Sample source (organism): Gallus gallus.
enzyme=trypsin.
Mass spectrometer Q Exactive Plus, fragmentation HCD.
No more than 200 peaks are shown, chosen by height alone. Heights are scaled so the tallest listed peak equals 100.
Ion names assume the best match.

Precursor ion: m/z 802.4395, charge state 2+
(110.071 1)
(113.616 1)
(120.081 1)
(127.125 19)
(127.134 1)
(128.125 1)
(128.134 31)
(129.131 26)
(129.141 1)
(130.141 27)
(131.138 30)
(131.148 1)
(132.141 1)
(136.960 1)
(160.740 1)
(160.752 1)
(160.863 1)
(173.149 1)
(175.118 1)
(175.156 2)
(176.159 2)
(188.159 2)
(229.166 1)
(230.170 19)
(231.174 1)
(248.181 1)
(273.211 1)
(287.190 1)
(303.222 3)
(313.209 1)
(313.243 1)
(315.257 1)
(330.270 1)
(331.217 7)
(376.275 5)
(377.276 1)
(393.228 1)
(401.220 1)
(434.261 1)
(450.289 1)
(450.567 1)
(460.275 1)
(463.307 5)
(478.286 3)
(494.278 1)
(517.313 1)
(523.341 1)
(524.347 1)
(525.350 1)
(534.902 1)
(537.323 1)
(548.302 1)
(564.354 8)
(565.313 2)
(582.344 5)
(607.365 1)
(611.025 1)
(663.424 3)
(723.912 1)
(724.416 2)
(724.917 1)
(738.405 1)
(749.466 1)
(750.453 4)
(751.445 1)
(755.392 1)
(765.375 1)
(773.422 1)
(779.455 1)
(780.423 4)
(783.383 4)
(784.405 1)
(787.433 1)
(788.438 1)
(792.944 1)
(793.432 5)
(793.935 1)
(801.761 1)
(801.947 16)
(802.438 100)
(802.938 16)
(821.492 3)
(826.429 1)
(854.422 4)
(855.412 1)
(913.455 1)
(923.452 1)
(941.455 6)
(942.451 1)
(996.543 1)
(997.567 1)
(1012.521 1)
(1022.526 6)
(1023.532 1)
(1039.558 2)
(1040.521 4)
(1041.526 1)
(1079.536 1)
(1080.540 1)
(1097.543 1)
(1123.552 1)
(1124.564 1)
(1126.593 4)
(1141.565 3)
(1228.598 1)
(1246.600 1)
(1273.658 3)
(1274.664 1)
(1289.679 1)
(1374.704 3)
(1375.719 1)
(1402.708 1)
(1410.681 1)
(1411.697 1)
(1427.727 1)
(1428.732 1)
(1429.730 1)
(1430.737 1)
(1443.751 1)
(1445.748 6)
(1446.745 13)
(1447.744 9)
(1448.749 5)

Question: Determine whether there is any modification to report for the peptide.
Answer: Yes, it carries a TMT 6/10/11-plex tag on the N-terminus, dioxidation on W4 and a TMT 6/10/11-plex tag on K10.

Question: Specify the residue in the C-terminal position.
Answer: K, that is, lysine.

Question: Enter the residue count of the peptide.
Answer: Residues: 10.

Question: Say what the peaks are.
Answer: 376.28 = y1; 463.31 = y2; 564.35 = y3; 663.42 = y4; 750.45 = y5; 821.49 = y6; 1039.56 = y7; 1126.59 = y8; 1273.66 = y9; 331.22 = b1; 478.29 = b2; 565.31 = b3; 783.38 = b4; 854.42 = b5; 941.46 = b6; 1040.52 = b7; 1141.57 = b8; 1228.60 = b9; 460.28 = b2-H2O; 765.38 = b4-H2O; 1123.55 = b8-H2O; 303.22 = a1; 450.29 = a2; 537.32 = a3; 755.39 = a4; 826.43 = a5; 913.46 = a6; 1012.52 = a7; 793.43 = prec-H2O^2; 802.44 = prec^2; 120.08 = immonium F; 230.17 = intact tag; 127.13 = tag reporter; 127.13 = tag reporter; 128.13 = tag reporter; 128.13 = tag reporter; 129.13 = tag reporter; 129.14 = tag reporter; 130.14 = tag reporter; 131.14 = tag reporter; 131.15 = tag reporter; 132.14 = tag reporter M+1; 231.17 = intact tag M+1; 377.28 = y1 M+1; 793.94 = prec-H2O^2 M+1; 802.94 = prec^2 M+1; 942.45 = b6 M+1; 1041.53 = b7 M+1; 1124.56 = b8-H2O M+1; 1274.66 = y9 M+1

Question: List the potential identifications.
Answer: (tmt)-TFSW(diox)ASVTSK(tmt), good, 90%

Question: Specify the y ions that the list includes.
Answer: y1, y2, y3, y4, y5, y6, y7, y8 and y9.

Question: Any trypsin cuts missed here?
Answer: No missed sites.